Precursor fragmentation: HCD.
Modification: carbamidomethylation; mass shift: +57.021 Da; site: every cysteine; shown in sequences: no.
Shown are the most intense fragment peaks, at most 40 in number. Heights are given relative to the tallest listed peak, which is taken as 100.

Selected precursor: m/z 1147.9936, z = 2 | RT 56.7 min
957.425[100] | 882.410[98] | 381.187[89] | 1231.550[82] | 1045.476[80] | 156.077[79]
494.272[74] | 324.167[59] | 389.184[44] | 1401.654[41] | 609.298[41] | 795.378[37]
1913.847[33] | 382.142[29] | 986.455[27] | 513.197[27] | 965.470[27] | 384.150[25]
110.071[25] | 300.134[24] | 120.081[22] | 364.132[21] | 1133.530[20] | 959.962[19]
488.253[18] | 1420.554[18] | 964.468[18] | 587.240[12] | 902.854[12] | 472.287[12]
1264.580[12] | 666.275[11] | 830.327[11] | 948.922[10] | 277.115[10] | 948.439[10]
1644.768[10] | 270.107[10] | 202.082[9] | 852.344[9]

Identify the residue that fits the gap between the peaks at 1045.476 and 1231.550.
Delta = 186.074; match: tryptophan (W) (residue mass 186.079).

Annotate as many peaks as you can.
156.077  y1 +H
324.167  y3 +PA
381.187  y4 +G
494.272  y5 +L
609.298  y6 +D
795.378  y7 +W
882.410  y8 +S
1045.476  y9 +Y
1231.550  y10 +W
1401.654  y12 +GL
1913.847  y17
957.425  y17++
382.142  b3 +FSM[Oxidation]
364.132  b3-H2O
830.327  b8-CH4SO
270.107  int PGD
384.150  int PGDN
513.197  int PGDNE
110.071  imm(H)
120.081  imm(F)

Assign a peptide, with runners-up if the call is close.
FSM[Oxidation]PGDNEGLWYSWDLGPAH, 99%